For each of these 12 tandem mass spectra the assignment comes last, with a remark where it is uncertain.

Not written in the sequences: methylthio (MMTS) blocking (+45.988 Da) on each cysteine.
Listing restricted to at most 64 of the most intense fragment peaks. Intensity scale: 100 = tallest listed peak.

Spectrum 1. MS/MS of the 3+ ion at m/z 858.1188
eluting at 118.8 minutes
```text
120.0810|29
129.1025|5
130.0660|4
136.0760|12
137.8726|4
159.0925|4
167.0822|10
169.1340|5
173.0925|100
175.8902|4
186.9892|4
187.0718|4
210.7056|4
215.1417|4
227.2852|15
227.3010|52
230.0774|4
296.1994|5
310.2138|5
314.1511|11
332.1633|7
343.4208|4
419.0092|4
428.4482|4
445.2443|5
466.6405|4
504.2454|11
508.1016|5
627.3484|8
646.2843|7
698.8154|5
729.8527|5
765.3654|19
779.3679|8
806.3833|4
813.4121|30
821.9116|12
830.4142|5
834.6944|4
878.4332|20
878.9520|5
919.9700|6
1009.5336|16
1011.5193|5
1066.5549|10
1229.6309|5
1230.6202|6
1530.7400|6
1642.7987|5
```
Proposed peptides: no reliable match

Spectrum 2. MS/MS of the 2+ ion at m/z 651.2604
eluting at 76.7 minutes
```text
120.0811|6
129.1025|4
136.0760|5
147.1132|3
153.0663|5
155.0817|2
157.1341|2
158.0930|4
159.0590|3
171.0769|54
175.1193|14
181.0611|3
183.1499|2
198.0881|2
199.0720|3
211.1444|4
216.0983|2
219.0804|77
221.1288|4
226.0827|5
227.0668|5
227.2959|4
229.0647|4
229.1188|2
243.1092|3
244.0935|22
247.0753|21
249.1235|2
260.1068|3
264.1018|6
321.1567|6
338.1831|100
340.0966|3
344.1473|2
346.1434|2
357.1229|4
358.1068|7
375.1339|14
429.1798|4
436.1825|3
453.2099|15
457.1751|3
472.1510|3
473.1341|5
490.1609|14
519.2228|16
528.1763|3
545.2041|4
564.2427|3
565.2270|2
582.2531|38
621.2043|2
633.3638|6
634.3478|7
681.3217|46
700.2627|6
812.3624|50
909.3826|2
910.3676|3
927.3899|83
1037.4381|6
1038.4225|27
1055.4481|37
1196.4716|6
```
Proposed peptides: no confident match

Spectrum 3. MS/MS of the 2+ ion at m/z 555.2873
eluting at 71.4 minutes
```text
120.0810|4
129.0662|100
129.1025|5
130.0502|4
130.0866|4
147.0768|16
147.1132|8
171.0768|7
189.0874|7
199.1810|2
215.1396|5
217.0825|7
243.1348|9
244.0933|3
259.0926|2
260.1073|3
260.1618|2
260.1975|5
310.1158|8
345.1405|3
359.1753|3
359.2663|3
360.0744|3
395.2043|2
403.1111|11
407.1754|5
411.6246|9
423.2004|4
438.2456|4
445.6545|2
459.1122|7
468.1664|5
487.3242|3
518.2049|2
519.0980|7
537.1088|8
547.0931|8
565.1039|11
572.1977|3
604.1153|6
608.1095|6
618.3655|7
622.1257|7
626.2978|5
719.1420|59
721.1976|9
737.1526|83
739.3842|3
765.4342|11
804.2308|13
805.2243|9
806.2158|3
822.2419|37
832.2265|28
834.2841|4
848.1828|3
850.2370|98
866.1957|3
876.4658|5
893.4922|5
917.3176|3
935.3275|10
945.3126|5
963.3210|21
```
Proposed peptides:
  TDQFMQVLK, probability 90%
Modified residues: none | Bond coverage: 7 of 8
Fragment annotation: y1 147.11; y2 260.20; y3 359.27; y4 487.32; y5 618.37; y6 765.43; y7 893.49; b2 217.08; b3 345.14; y1-H2O 129.10; y1-NH3 130.09; y7-NH3 876.47; a2 189.09; immonium F 120.08

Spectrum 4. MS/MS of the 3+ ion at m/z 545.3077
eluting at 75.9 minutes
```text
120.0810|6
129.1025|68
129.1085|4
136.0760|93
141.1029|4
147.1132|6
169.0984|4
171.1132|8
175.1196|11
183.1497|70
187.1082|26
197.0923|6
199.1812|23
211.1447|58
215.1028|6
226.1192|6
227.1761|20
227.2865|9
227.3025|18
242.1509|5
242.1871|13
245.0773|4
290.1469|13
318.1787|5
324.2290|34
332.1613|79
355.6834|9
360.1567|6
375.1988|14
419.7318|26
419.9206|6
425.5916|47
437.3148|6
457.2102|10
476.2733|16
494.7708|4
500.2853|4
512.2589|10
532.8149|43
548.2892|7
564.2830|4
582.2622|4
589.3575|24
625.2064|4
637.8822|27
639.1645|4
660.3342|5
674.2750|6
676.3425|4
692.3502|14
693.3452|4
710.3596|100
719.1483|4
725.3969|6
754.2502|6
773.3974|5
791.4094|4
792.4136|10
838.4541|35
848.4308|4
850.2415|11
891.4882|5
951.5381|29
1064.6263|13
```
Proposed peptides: none found

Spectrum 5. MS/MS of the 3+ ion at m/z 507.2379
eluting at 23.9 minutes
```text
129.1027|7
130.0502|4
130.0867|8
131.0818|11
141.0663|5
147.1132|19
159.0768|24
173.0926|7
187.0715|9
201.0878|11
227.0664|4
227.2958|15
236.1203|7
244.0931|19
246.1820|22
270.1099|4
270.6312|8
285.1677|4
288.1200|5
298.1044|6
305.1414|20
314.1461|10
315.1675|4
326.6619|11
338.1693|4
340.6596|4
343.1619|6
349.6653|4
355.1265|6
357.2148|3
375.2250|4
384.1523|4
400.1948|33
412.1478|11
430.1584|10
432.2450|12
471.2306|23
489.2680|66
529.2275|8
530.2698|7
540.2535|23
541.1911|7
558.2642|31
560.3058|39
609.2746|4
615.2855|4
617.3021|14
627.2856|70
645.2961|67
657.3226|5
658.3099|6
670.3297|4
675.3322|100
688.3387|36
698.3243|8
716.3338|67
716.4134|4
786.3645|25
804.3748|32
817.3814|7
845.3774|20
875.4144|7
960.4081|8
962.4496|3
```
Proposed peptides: unknown

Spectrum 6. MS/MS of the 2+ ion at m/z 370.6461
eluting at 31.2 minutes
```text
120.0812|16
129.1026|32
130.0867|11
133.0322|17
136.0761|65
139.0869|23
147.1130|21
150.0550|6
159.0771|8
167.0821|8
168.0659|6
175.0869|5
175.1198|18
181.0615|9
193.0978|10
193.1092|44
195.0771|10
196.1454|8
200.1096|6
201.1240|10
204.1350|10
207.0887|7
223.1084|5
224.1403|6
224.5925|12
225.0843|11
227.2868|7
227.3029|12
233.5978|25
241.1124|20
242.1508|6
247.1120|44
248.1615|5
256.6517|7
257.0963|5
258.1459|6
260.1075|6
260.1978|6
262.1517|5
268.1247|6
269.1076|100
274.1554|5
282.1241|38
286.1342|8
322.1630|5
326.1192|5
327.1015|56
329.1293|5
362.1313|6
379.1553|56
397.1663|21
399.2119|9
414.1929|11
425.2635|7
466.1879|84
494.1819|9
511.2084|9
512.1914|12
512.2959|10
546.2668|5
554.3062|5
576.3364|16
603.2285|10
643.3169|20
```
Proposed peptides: unassigned

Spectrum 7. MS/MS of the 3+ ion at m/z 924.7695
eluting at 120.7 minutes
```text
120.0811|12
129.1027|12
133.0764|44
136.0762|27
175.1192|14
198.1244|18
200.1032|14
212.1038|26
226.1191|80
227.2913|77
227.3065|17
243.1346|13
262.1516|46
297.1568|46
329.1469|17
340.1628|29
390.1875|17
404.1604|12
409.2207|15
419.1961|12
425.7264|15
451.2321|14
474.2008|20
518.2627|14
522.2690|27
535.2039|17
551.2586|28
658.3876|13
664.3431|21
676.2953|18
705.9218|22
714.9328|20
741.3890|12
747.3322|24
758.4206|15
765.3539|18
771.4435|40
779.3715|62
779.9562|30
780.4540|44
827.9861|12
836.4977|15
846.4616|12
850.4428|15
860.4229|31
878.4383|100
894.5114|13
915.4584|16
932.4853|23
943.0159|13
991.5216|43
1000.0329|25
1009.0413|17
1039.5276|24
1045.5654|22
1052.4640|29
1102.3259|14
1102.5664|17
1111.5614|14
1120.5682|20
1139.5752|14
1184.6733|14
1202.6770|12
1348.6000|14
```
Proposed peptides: no confident match

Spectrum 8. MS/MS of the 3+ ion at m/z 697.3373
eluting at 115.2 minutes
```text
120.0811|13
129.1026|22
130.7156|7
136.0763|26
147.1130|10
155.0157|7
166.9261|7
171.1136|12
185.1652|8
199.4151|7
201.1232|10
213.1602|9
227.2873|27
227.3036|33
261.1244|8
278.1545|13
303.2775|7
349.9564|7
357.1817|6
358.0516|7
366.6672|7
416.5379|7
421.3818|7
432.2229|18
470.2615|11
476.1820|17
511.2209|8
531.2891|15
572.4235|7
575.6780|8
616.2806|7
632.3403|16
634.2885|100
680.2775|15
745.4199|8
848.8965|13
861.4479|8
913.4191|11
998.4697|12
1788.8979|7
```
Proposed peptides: no reliable match

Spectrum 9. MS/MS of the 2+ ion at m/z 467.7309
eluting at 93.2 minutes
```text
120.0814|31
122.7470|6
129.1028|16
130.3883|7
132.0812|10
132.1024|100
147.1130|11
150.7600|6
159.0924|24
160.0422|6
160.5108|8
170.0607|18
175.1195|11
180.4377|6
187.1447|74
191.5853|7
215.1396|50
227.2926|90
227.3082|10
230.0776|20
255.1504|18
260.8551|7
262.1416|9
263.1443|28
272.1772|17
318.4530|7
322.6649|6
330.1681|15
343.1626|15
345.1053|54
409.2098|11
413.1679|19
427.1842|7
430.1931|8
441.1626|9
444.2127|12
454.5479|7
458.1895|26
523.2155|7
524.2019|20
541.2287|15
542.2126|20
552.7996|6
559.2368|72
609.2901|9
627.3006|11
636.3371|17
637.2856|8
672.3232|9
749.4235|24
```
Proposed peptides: no confident match

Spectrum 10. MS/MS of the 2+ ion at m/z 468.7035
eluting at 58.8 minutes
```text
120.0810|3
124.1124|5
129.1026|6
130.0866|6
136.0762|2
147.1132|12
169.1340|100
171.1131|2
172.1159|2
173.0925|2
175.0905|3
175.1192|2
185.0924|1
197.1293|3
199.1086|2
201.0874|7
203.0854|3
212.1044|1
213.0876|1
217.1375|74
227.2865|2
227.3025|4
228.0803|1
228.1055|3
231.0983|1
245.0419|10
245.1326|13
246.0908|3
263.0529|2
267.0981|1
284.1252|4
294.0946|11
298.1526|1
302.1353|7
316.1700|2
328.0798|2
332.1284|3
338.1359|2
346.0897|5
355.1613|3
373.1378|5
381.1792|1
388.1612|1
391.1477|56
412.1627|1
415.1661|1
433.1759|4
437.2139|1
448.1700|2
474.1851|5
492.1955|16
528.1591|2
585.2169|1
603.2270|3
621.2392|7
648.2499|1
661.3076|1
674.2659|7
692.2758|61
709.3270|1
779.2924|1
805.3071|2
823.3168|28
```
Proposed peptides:
  MIADDDEK, probability 30%
  IMADDDEK, probability 10%
Two adjacent residues could be the other way round.
Fragment annotation, taking the likeliest candidate: y1 147.11; y5 621.24; y6 692.28; b2 245.13; b3 316.17; y1-H2O 129.10; y1-NH3 130.09; y5-H2O 603.23; y6-H2O 674.27; a2 217.14; int(DDD) 346.09

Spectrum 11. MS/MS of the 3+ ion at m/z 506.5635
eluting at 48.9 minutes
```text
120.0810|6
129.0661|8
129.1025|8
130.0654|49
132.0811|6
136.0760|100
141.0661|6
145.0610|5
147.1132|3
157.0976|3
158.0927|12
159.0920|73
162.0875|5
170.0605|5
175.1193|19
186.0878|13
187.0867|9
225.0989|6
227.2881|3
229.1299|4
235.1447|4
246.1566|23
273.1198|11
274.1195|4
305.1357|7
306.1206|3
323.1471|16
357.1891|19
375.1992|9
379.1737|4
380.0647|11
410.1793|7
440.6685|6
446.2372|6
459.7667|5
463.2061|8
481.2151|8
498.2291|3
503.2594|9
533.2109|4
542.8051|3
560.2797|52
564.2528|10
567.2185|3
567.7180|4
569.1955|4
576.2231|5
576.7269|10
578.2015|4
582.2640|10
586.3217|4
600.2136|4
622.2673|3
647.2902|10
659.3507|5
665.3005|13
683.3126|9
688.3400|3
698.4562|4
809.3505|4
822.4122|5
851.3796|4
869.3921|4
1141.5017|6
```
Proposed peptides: unknown

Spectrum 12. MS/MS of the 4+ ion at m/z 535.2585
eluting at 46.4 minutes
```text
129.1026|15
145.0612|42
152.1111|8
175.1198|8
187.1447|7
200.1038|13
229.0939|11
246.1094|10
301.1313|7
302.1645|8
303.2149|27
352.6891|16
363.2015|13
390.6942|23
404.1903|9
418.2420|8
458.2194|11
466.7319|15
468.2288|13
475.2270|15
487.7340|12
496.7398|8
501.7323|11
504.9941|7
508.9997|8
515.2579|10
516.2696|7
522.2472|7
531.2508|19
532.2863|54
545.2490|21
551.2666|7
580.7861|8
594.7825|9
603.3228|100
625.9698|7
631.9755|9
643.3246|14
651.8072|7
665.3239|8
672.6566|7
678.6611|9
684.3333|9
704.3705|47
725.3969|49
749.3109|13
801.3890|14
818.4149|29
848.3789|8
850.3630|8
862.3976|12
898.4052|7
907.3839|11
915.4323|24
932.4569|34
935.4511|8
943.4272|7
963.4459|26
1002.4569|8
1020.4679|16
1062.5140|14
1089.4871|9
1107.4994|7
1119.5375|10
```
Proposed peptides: not identified

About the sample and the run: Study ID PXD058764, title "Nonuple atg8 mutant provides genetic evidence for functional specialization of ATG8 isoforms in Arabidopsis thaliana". The sample derives from Arabidopsis thaliana. Seedlings in ½ MS or nitrogen-free ½ MS overnight, 50 µM biotin 1 h; streptavidin pull-down, on-bead trypsin digestion; nanoLC C18 120 min gradient, Orbitrap Exploris 480 DDA with FAIMS (CV −45/−60/−75 V). Experimental condition: strain: Col-0; material: seedlings, 7-day-old; extract: streptavidin pull-down of biotinylated proteins, on-bead trypsin digest. The proteins were cleaved with trypsin. These are HCD spectra acquired on Orbitrap Exploris 480.